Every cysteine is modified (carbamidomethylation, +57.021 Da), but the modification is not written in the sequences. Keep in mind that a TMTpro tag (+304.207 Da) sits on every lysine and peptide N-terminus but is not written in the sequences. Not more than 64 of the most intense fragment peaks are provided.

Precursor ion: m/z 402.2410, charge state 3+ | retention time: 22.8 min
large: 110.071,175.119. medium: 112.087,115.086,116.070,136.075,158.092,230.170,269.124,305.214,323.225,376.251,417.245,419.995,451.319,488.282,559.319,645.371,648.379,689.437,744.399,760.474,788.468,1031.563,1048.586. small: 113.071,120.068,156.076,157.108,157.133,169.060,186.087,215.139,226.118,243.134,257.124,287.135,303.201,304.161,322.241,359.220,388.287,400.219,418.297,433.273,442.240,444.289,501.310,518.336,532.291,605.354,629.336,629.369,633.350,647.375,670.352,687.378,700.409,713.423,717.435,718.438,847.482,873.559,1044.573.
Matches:
* RGQAALER (0.99)
PTMs: only the fixed ones
Molecular formula: C44[13C]7H90N16[15N]2O15
Calculated monoisotopic mass: 1203.7009 Da
Mass error: +0.3 ppm
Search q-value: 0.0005
Neutral mass: 1203.701 Da
Peak annotations: 175.119 (y1), 305.214 (intact tag), 744.399 (y7), 158.092 (y1-NH3), 559.319 (y5), 488.282 (y4), 760.474 (a5), 112.087 (imm(R-NH3)), 788.468 (b5), 417.245 (y3), 689.437 (a4), 501.310 (b2-NH3), 518.336 (b2), 287.135 (y2-NH3), 670.352 (y6-NH3), 359.220 (b4++), 304.161 (y2), 257.124 (int(GQA)), 400.219 (y3-NH3), 157.108 (y1-H2O), 717.435 (b4), 629.369 (b3-NH3), 700.409 (b4-NH3), 687.378 (y6)

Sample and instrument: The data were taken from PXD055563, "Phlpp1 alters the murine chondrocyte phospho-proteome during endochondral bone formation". Sample origin: Mus musculus. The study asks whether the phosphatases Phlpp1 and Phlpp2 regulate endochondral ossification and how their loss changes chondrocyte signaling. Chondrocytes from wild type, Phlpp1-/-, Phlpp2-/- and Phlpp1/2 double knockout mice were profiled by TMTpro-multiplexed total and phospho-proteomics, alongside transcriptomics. Experimental condition: material: chondrocytes; extract: total protein (unenriched); fraction: 09. Proteins were proteolysed with trypsin. Instrument used: Orbitrap Fusion Lumos.